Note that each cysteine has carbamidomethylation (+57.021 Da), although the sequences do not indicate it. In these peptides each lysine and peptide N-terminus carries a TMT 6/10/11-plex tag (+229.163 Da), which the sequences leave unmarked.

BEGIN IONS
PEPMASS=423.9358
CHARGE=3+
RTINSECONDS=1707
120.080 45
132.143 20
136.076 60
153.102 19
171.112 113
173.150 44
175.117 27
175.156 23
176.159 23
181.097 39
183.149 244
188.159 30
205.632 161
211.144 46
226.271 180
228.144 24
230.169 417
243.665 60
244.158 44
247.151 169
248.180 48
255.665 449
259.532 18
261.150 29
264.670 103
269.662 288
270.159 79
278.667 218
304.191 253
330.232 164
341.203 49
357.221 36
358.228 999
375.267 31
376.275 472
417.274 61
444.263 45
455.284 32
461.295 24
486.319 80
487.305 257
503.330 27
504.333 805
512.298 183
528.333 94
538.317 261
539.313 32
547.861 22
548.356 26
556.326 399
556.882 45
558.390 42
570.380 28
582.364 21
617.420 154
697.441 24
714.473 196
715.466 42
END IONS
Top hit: QPTPIQK
Conf.: very strong, 99%
Modified residues: only the fixed ones
Molecular formula: C52[13C]8H102N12[15N]2O15
Monoisotopic mass: 1268.7858 Da
Error: -0.2 ppm
Backbone bonds with an ion: 6 of 6
Organism: Homo sapiens
Fragment annotation:
  376.275 y1 +K
  504.333 y2 +Q
  617.420 y3 +I
  714.473 y4 +P
  358.228 b1 +Q
  455.284 b2 +P
  556.326 b3 +T
  486.319 y2-H2O
  487.305 y2-NH3
  244.158 y2-NH3++
  697.441 y4-NH3
  538.317 b3-H2O
  330.232 a1
  528.333 a3
  183.149 int. PI-CO
  211.144 int. PI
  230.169 tag ion

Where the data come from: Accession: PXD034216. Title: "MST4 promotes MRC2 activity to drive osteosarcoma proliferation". The specimen is from Homo sapiens. Proteolysis: trypsin. Fragmentation was carried out by HCD, with Orbitrap Fusion as the instrument.